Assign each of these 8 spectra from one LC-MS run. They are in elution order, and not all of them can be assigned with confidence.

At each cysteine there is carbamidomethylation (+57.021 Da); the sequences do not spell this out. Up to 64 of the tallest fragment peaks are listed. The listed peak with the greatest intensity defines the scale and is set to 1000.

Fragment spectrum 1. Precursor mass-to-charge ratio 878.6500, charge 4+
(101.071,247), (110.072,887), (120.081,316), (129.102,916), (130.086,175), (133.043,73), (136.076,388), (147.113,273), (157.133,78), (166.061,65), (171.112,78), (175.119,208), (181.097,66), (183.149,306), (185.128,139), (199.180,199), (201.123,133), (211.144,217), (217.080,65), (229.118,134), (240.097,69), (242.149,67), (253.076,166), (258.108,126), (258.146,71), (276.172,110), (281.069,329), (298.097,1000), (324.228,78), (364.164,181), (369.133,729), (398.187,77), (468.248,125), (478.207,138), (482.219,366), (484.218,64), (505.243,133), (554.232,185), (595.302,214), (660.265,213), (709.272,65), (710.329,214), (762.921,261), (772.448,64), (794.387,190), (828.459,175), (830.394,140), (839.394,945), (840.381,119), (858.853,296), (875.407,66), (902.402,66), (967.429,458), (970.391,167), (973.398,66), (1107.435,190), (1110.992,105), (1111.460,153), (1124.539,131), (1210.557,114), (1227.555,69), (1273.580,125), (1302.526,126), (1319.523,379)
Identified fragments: y1 +K = 147.113 | y3 +CG = 364.164 | y4 +N = 478.207 | y6 +CA = 709.272 | y8 +FN = 970.391 | y9 +H = 1107.435 | y9++ = 554.232 | y11 +PD = 1319.523 | y11++ = 660.265 | y14++ +PYH = 858.853 | b2 +CH = 298.097 | b3 +A = 369.133 | b4 +I = 482.219 | b5 +I = 595.302 | b6 +D = 710.329 | b8 +EQ = 967.429 | b8++ = 484.218 | y1-H2O = 129.102 | y1-NH3 = 130.086 | a1 = 133.043 | int AI-CO = 157.133 | int PL-CO = 183.149 | int AI = 185.128 | int ID-CO = 201.123 | int PL = 211.144 | int ID = 229.118 | int EQ-H2O = 240.097 | int EQ = 258.108 | int FK = 276.172 | int PLI = 324.228 | int EQPL = 468.248 | int FKND = 505.243 | immonium Q = 101.071 | immonium H = 110.072 | immonium F = 120.081 | immonium Y = 136.076
Sequence: CHAIIDEQPLIFKNDPYHPDHFNCANCGK selected as M+1
How sure: 75%
Alternatives: CHAIIDEQPLIFKN[Deamidated]DPYHPDHFNCANCGK (15%)

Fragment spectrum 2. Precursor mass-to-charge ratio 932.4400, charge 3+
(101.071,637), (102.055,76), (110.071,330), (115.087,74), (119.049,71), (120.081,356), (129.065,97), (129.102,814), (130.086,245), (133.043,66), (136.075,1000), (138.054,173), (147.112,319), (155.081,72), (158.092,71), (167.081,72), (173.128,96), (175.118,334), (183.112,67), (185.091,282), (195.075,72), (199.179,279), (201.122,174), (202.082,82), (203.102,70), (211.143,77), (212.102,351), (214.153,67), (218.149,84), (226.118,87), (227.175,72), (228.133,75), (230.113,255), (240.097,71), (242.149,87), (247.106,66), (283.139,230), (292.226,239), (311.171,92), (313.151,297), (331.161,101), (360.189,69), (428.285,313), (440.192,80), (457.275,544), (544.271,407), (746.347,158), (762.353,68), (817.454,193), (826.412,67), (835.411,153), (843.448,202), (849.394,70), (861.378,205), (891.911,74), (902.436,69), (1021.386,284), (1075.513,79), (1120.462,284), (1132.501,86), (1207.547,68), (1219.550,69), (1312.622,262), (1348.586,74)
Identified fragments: y1 +K = 147.112 | y4 +PNV = 457.275 | y6 +EC = 746.347 | y7 +D = 861.378 | y9 +VC = 1120.462 | y10 +V = 1219.550 | y11 +E = 1348.586 | b2 +TT = 203.102 | b3 +Q = 331.161 | y1-H2O = 129.102 | y1-NH3 = 130.086 | b2-H2O = 185.091 | b3-H2O = 313.151 | int GPG = 212.102 | int PNV = 311.171 | immonium Q = 101.071 | immonium E = 102.055 | immonium F = 120.081 | immonium C(cam) = 133.043
Sequence: TTQLGPGRFQMTQEVVCDECPNVK selected as M+1
How sure: 90%

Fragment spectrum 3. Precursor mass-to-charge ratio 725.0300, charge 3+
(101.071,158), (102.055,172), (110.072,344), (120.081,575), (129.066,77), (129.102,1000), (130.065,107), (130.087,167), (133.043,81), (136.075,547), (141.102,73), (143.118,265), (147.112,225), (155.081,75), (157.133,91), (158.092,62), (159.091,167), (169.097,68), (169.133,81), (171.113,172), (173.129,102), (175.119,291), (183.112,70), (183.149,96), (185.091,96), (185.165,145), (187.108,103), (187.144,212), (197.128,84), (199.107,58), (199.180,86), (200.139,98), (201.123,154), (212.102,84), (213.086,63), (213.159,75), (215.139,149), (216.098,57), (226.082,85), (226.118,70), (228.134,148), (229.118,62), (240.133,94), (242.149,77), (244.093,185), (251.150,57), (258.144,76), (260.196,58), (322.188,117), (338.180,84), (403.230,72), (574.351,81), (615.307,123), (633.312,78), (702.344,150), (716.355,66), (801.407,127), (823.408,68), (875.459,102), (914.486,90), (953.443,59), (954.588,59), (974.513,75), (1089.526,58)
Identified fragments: y1 +K = 147.112 | y5 = 403.230 | y7 +PD = 615.307 | y8 +S = 702.344 | y9 +V = 801.407 | y10 +I = 914.486 | b2 +EN = 244.093 | y1-H2O = 129.102 | y1-NH3 = 130.087 | y2-H2O = 200.139 | y2-NH3 = 201.123 | y3-NH3 = 258.144 | b2-H2O = 226.082 | a1 = 102.055 | a2 = 216.098 | immonium C(cam) = 133.043 | immonium W = 159.091
Sequence: ENIAEWKNCIIVSPDAGGAK selected as M+1
How sure: 90%

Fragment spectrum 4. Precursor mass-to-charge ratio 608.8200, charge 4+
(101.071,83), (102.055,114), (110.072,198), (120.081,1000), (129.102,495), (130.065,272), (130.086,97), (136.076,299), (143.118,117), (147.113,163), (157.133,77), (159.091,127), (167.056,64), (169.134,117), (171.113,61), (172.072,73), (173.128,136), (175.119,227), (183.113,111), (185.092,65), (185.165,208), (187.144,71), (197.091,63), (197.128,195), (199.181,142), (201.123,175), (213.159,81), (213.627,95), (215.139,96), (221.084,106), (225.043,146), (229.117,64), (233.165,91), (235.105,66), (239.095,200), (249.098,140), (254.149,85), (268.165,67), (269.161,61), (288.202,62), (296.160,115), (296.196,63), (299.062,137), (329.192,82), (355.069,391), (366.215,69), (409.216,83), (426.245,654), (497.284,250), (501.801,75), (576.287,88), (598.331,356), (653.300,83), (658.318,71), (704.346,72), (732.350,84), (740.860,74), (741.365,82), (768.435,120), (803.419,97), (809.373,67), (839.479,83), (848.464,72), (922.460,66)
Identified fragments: y1 +R = 175.119 | y3 +PG = 329.192 | y4 +P = 426.245 | y4++ = 213.627 | y5 +A = 497.284 | y6 +T = 598.331 | y8 +GL = 768.435 | y9 +A = 839.479 | b14++ = 740.860 | y4-NH3 = 409.216 | b2-H2O = 249.098 | b13-H2O++ = 658.318 | b14-NH3++ = 732.350 | a1 = 102.055 | int PVV = 296.196 | immonium H = 110.072 | immonium F = 120.081 | b14++ isotope = 741.365
Sequence: Q[Deamidated]HNSGPNSKPVVSFIAGLTAPPGR
How sure: 40%
Alternatives: QHNSGPN[Deamidated]SKPVVSFIAGLTAPPGR (25%); QHN[Deamidated]SGPNSKPVVSFIAGLTAPPGR (25%)

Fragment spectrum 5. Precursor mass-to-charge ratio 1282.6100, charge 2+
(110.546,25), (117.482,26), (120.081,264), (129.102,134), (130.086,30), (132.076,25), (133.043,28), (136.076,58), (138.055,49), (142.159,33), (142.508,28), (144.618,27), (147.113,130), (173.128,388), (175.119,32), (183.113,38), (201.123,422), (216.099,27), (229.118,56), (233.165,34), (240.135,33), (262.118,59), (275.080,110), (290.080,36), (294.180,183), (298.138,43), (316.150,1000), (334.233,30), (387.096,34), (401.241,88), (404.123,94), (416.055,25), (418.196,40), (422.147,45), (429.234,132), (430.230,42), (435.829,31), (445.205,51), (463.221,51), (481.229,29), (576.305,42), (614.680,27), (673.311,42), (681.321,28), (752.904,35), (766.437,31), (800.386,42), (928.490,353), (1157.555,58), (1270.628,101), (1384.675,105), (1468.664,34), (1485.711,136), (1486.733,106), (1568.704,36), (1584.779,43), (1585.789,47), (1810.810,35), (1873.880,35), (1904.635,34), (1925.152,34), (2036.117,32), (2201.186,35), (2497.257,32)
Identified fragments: y1 +K = 147.113 | y2 +F = 294.180 | y7 = 928.490 | y9 +ND = 1157.555 | y10 +L = 1270.628 | y11 +N = 1384.675 | y12 +T = 1485.711 | y13 +V = 1584.779 | y15 +CE = 1873.880 | b2 +SL = 201.123 | b3 +D = 316.150 | b4 +L = 429.234 | b5 +F = 576.305 | y1-H2O = 129.102 | y1-NH3 = 130.086 | b2-H2O = 183.113 | b3-H2O = 298.138 | b6-NH3 = 673.311 | a2 = 173.128 | a4 = 401.241 | int TN = 216.099 | int LD = 229.118 | int FN = 262.118 | int NC = 275.080 | int CE = 290.080 | int NCE = 404.123 | int FNC = 422.147 | int ESVF = 463.221 | immonium F = 120.081 | immonium C(cam) = 133.043 | immonium Y = 136.076 | y13 isotope = 1585.789
Sequence: SLDLFNCEVTNLNDYRESVFK selected as M+1
How sure: 90%

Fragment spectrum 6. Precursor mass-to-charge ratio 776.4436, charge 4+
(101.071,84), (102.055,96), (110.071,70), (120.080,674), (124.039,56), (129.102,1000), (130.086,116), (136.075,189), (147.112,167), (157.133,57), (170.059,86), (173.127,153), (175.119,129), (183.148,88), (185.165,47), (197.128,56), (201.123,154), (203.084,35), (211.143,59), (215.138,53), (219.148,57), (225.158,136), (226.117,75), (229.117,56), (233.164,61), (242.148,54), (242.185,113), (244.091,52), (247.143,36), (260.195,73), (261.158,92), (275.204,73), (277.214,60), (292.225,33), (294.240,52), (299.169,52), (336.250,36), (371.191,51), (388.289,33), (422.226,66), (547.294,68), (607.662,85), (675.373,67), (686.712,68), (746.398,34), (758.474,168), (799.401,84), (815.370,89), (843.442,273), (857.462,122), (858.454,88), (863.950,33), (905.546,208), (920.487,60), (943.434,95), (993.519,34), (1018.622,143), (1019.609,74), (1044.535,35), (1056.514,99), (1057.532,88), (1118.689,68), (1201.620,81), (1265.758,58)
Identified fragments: y1 +K = 147.112 | y2 +K = 275.204 | y3 +L = 388.289 | y7 = 758.474 | y8 +F = 905.546 | y9 +L = 1018.622 | b2 +KL = 242.185 | b8 = 815.370 | b9 +Q = 943.434 | b10 +I = 1056.514 | b15++ = 799.401 | b18++ +KLF = 993.519 | y1-H2O = 129.102 | y1-NH3 = 130.086 | b2-NH3 = 225.158 | int NAI = 299.169 | int GAEI = 371.191 | immonium Q = 101.071 | immonium E = 102.055 | immonium F = 120.080
Sequence: KLGGSQEDQIKNAIDKLFVLFGAEILKK
How sure: 90%
Precursor mass error: -1.2 ppm

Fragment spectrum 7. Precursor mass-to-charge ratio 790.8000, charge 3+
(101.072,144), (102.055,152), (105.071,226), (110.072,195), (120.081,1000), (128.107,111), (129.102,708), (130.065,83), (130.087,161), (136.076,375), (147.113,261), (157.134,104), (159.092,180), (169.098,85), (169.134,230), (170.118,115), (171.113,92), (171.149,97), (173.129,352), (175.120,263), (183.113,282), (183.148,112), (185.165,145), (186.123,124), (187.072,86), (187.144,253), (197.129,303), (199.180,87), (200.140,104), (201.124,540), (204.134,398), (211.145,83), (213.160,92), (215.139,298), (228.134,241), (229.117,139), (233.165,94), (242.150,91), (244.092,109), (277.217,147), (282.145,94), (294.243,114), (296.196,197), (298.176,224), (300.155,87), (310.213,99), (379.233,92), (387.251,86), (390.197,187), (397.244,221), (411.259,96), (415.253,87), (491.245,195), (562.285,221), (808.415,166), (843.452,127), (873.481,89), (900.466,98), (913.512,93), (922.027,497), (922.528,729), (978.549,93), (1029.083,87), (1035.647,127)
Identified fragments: y1 +K = 147.113 | y2 +G = 204.134 | y4 +GE = 390.197 | y5 +T = 491.245 | y6 +A = 562.285 | y8 +FV = 808.415 | y18++ = 922.027 | y19++ +L = 978.549 | y20++ +T = 1029.083 | b2 +VT = 201.124 | b4 +LT = 415.253 | y1-H2O = 129.102 | y1-NH3 = 130.087 | y2-H2O = 186.123 | y18-NH3++ = 913.512 | b2-H2O = 183.113 | b3-H2O = 296.196 | b4-H2O = 397.244 | a2 = 173.129 | int GEG = 244.092 | int LPV = 310.213 | int TLPV = 411.259 | immonium E = 102.055 | immonium F = 120.081 | y18++ isotope = 922.528
Sequence: VTLTLPVLNAARTVIFVATGEGK
How sure: 90%
Precursor mass error: +4.2 ppm

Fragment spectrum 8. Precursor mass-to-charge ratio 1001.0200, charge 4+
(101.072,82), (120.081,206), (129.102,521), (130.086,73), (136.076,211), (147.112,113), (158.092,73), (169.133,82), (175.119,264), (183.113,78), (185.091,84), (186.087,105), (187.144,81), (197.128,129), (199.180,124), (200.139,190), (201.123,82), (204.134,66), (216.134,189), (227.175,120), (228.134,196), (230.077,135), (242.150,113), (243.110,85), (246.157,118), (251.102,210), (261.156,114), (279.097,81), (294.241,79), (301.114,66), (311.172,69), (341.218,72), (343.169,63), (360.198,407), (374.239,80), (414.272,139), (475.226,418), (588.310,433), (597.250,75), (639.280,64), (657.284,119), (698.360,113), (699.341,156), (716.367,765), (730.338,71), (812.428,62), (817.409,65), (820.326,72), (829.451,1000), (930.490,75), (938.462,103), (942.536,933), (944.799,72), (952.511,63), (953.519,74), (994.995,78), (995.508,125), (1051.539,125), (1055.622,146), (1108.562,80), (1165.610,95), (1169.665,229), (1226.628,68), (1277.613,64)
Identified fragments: y1 +R = 175.119 | y2 +A = 246.157 | y3 +N = 360.198 | y4 +D = 475.226 | y5 +I = 588.310 | y6 +Q = 716.367 | y7 +L = 829.451 | y8 +L = 942.536 | y9 +I = 1055.622 | y10 +N = 1169.665 | b2 +DY = 279.097 | b5 +SKY = 657.284 | b10 = 1277.613 | b13++ +DLK = 817.409 | b15++ +NQ = 938.462 | b16++ +I = 994.995 | b17++ +L = 1051.539 | b18++ +N = 1108.562 | b24+++ = 944.799 | y1-NH3 = 158.092 | y3-NH3 = 343.169 | y6-H2O = 698.360 | y6-NH3 = 699.341 | y7-NH3 = 812.428 | b5-H2O = 639.280 | a2 = 251.102 | int AN = 186.087 | int IL-CO = 199.180 | int LN-CO = 200.139 | int SK = 216.134 | int IL = 227.175 | int LN = 228.134 | int DN = 230.077 | int QI = 242.150 | int NQ = 243.110 | int N[Deamidated]AN = 301.114 | int ILN = 341.218 | immonium Q = 101.072 | immonium Y = 136.076
Sequence: DYSKYYKTIDDLKNQILNLTTDN[Deamidated]ANILLQIDNAR
How sure: 45%
Alternatives: DYSKYYKTIDDLKNQILNLTTDNANILLQIDNAR selected as M+1 (35%); DYSKYYKTIDDLKNQILN[Deamidated]LTTDNANILLQIDNAR (15%)

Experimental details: The sample under study is from Homo sapiens. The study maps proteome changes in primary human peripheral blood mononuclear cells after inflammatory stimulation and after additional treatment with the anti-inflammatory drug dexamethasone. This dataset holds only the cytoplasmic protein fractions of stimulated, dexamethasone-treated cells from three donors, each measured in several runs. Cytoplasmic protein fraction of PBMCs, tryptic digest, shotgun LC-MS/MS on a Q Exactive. Recorded for this sample: material: peripheral blood mononuclear cells; treatment: inflammatory stimulation plus dexamethasone; extract: cytoplasmic proteins. Proteins were cut into peptides with trypsin. Spectra were acquired by HCD fragmentation.